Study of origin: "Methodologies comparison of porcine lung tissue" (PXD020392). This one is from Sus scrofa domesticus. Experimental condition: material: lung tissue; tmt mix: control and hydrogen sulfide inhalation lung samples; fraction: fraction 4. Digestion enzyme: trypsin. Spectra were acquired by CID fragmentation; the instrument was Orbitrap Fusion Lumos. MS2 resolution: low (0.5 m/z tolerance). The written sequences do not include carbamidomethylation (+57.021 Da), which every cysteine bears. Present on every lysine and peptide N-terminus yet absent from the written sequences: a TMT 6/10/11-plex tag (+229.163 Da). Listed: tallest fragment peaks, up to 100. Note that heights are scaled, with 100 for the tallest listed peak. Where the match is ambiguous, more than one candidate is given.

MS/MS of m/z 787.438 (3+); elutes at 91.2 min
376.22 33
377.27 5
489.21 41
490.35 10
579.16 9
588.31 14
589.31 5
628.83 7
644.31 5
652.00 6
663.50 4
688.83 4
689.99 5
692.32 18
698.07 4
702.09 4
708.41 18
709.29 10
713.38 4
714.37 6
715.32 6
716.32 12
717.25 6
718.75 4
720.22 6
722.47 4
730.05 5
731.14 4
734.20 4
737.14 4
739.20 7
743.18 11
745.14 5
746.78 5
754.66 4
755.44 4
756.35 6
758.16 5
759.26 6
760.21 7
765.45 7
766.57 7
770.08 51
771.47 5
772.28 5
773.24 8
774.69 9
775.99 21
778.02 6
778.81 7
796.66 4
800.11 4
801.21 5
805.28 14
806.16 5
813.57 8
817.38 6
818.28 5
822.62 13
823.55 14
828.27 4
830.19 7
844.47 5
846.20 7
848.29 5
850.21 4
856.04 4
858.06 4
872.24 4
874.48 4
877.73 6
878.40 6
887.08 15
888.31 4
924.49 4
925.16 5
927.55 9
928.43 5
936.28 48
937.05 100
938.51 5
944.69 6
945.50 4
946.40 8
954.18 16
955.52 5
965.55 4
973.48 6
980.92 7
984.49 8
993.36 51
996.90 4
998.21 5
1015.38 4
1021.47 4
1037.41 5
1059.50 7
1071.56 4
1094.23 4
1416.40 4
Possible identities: {"WDWTQLDQLQTQVLK": 0.99}
Mods: only the fixed ones
Elemental formula: C103[13C]8H172N24[15N]2O30
Calculated monoisotopic mass: 2359.2942 Da
Explained intensity: 34%
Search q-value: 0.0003
Precursor neutral mass: 2359.292 Da
Residues the ladder does not order: W1-W3, T4-Q5, D7-Q10
Marked peaks:
376.22  y1
377.27  y1 M+1
489.21  y2
490.35  y2 M+1
579.16  b7-H2O++ or b7-NH3++
588.31  y3
589.31  y3 M+1
708.41  b9++ or y10++
716.32  y4
813.57  y12-H2O++
817.38  y5
822.62  y12++
887.08  b12++
927.55  b13-H2O++ or y6-H2O
936.28  b13++
946.40  b5
984.49  b14-H2O++ or b14-NH3++
993.36  b14++
1059.50  b6